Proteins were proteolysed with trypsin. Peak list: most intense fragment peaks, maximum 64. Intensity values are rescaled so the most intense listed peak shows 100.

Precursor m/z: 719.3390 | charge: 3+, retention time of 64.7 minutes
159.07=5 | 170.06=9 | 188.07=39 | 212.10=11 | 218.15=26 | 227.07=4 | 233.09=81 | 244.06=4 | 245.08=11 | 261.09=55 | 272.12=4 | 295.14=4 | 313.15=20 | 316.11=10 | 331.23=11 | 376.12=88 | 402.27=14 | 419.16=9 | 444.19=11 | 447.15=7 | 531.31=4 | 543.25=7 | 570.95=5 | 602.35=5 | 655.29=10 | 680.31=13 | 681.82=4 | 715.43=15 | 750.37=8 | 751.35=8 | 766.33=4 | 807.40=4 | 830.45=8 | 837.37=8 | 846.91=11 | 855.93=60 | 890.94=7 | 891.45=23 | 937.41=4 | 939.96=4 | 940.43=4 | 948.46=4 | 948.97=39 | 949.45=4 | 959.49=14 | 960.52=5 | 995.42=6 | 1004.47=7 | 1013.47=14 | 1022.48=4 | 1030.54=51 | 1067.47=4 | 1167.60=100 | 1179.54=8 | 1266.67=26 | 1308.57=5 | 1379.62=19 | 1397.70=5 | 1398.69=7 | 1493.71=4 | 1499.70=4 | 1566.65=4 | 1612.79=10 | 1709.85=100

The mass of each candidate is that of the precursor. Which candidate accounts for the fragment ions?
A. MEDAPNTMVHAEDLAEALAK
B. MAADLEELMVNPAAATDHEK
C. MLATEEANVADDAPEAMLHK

MEDAPNTMVHAEDLAEALAK, candidate A.

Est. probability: 0.99
Marked peaks:
mz,ion
218.15,y2
331.23,y3
402.27,y4
531.31,y5
602.35,y6
715.43,y7
830.45,y8
959.49,y9
1030.54,y10
1167.60,y11
1266.67,y12
1397.70,y13
1612.79,y15
1709.85,y16
890.94,y17^2+
948.46,y18^2+
261.09,b2
376.12,b3
447.15,b4
846.91,y16-NH3^2+
939.96,y18-NH3^2+
1004.47,y19-NH3^2+
233.09,a2
419.16,a4
212.10,PN internal
227.07,ED-H2O internal
245.08,ED internal
272.12,AEA internal
295.14,PNT-H2O internal
313.15,PNT internal
316.11,EDA internal
444.19,PNTM internal
543.25,PNTMV internal